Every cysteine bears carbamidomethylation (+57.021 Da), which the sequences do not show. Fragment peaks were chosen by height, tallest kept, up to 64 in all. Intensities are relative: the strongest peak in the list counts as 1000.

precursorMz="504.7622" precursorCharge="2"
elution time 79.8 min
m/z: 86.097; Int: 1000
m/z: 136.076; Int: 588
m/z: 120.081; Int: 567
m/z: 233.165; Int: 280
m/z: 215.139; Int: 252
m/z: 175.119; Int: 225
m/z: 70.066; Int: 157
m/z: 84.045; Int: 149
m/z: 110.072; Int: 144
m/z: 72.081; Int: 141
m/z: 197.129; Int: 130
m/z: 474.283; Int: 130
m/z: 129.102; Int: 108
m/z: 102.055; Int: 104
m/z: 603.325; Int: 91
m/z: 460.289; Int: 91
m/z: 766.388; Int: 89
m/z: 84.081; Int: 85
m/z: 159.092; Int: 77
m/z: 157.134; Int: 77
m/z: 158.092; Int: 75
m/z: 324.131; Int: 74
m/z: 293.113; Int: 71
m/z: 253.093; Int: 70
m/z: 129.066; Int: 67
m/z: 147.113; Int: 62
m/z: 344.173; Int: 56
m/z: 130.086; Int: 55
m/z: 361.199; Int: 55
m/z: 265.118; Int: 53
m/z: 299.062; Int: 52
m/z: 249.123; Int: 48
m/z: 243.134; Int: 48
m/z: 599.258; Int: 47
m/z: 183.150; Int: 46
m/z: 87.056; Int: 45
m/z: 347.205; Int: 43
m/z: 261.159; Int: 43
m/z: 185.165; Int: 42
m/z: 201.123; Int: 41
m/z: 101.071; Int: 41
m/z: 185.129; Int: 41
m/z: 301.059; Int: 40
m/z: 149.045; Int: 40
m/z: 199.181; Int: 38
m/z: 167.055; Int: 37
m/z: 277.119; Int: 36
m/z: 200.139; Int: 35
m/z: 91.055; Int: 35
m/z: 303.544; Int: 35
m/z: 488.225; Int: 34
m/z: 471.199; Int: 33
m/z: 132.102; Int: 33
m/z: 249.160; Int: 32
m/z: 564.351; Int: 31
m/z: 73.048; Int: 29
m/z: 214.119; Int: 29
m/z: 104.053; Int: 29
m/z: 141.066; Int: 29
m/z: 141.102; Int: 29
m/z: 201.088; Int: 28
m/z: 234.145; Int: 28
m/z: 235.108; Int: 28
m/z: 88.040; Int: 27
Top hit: EIYELWR - 98%
Modifications: none | Elemental formula: C48H69N11O13 | Precursor error: +2.2 ppm | Share of listed intensity explained: 48% | Cleavages seen: 5 of 6 | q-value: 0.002 | Neutral mass: 1007.510 Da | Order taken from the database: E1-I2
Interpreted peaks: {"immonium L/I": 86.097, "immonium Y": 136.076, "a2": 215.139, "y1": 175.119, "immonium E-H2O": 84.045, "y3": 474.283, "a1": 102.055, "y4": 603.325, "y5": 766.388, "immonium W": 159.092, "y1-NH3": 158.092, "int. YE": 293.113, "y2-NH3": 344.173, "y2": 361.199, "int. YE-CO": 265.118, "b2": 243.134}
Probable second peptide in the scan: DHAFQIENVITAR, 3+, precursor 505.26. Ions: b2 253.093, b3 324.131, y3 347.205, y4 460.289, b4 471.199, b5 599.258

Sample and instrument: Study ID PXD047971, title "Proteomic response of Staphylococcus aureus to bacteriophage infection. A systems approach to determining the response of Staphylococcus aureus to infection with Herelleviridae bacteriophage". Organism: Staphylococcus aureus. Conditions of this sample: strain: SA191REV (sequence type 239); material: cells; medium: LB. Cleavage enzyme: trypsin. MS/MS acquired on Q Exactive HF.